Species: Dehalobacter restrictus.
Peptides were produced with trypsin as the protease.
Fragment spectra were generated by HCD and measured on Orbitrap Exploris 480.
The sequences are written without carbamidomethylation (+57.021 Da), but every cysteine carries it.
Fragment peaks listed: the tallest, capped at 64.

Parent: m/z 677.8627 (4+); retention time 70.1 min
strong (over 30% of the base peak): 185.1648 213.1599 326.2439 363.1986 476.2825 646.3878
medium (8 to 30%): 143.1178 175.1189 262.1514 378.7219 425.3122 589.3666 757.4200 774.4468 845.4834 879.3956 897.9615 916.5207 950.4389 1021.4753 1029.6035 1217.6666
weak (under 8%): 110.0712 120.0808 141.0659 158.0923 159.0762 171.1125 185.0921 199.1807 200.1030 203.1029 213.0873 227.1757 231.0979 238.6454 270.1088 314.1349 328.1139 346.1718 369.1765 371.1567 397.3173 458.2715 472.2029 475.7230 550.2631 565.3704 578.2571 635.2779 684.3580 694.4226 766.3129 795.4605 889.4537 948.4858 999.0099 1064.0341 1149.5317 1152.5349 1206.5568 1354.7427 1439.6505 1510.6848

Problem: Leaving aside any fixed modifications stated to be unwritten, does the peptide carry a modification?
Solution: No, there is none to report.

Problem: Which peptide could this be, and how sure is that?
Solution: VILVGTETTPDDIHGMLAAQGILTSR, 99%

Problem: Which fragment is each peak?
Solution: 476.2825: y_4; 646.3878: y_6; 213.1599: b_2; 185.1648: a_2; 326.2439: b_3; 363.1986: y_3; 897.9615: y_17++; 1217.6666: y_12; 774.4468: y_7; 589.3666: y_5; 845.4834: y_8; 916.5207: y_9; 378.7219: y_7-H2O++; 175.1189: y_1; 143.1178: int. GI-CO; 1029.6035: y_10; 757.4200: y_7-NH3; 262.1514: y_2; 425.3122: b_4; 578.2571: int. PDDIH; 110.0712: H immonium; 328.1139: int. PDD; 889.4537: y_17-NH3++; 200.1030: int. AQ; 397.3173: a_4; 948.4858: y_18++; 999.0099: y_19++; 141.0659: int. GT-H2O; 203.1029: int. TT; 159.0762: int. GT; 213.0873: int. PD; 227.1757: int. IL; 458.2715: y_4-H2O; 238.6454: y_4++; 199.1807: int. IL-CO; 231.0979: int. TE; 346.1718: y_3-NH3; 314.1349: int. TPD; 635.2779: int. PDDIHG; 185.0921: int. PD-CO; 795.4605: b_8-H2O; 171.1125: int. GI; 565.3704: b_6-H2O; 158.0923: y_1-NH3

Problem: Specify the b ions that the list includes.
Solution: b2, b3 and b4.

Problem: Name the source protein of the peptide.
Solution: Pyruvate, phosphate dikinase (GQ588_03370, A0A857DGC1), residues 423 to 448.